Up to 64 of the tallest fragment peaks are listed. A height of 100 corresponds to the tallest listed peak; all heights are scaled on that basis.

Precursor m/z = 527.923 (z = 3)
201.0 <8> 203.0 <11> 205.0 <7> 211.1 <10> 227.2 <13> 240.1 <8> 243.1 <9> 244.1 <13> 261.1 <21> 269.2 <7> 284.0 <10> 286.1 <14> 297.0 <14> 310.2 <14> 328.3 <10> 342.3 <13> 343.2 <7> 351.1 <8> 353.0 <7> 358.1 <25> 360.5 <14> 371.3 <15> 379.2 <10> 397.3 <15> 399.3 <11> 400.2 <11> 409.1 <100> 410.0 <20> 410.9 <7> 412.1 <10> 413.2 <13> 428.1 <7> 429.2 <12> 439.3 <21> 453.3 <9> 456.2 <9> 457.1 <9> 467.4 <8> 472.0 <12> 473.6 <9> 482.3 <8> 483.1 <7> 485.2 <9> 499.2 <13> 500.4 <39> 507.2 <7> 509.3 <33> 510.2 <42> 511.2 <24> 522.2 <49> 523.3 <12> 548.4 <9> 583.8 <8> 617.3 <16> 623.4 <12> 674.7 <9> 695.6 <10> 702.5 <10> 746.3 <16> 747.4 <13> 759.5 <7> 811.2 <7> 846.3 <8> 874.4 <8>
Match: MAERDVGDWLYAR (secure, 99%)
Modifications: none | Elemental formula: C69H104N20O21S | Cleavages seen: 5 of 12 | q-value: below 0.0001 | Protein match: Exoribonuclease 2 (rnb, Q8X7D6) | Species: Escherichia coli | Order taken from the database: M1-A2, E3-V6, W9-L10, Y11-R13
Assignments: 409.1 -> y3+, 203.0 -> b2+, 702.5 -> b6+, 759.5 -> b7+, 874.4 -> b8+, 410.0 -> y3+ iso1

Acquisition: The biological source of the sample is Escherichia coli. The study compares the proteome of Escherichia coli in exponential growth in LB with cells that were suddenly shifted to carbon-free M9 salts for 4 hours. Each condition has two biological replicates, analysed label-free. The sample: material: cells. Enzyme: trypsin. Mass spectrometer LTQ Orbitrap Elite, fragmentation CID. The fragment scans are low resolution (about ±0.5 m/z).